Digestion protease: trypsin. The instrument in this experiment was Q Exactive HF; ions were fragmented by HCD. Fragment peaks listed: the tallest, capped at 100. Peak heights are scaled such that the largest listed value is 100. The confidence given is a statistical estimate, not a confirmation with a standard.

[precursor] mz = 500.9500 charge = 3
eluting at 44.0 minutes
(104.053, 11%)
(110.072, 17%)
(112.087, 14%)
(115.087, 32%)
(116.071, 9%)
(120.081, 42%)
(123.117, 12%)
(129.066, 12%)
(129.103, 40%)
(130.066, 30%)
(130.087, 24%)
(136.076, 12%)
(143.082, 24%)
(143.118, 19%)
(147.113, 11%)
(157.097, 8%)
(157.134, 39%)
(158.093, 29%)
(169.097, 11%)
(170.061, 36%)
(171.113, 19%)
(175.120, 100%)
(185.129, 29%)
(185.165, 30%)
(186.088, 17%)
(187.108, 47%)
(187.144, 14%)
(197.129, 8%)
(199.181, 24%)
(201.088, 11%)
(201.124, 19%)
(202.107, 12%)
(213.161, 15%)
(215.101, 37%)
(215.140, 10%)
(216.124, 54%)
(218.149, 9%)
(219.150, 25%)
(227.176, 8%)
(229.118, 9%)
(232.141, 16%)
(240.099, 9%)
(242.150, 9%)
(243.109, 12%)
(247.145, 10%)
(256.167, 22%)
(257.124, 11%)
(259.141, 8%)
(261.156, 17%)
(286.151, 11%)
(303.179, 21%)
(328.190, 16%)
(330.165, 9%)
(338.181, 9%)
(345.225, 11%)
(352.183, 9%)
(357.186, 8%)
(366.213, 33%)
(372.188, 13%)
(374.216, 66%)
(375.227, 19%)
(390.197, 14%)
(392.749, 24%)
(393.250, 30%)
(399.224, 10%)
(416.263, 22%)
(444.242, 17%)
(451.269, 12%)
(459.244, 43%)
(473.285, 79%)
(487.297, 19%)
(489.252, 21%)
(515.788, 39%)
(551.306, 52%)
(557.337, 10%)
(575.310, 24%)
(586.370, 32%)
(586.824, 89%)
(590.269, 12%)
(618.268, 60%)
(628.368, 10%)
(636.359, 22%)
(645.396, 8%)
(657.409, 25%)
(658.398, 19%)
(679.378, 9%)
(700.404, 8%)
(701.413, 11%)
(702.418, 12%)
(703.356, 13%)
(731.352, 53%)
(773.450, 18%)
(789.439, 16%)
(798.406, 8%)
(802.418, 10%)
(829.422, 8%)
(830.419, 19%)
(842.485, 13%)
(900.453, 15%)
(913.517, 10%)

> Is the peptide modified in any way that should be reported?
No modification to report.

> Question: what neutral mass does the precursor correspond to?
Neutral mass: 1499.828 Da; formula: (m/z − 1.00728) × 3.

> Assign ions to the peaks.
{"y1 +R": 175.12, "y2 +G": 232.14, "y3 +A": 303.18, "y4 +A": 374.22, "y5 +V": 473.29, "y6 +L": 586.37, "y7 +A": 657.41, "y9 +GQ": 842.49, "y10 +A": 913.52, "b2 +VF": 247.15, "b5 +GGQ": 489.25, "y1-NH3": 158.09, "y4-NH3": 357.19, "a2": 219.15, "int VAA": 242.15, "int GGQ": 243.11, "int AGQ": 257.12, "immonium R-NH3": 112.09, "immonium F": 120.08}

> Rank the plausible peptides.
VFGGQVAGQALVAAGR
ID confidence: 99%

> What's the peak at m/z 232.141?
m/z 232.141 is due to y2, that is, the last 2 residues (GR), charge 1+.

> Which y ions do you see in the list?
y1, y2, y3, y4, y5, y6, y7, y9 and y10.

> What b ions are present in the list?
b2 and b5.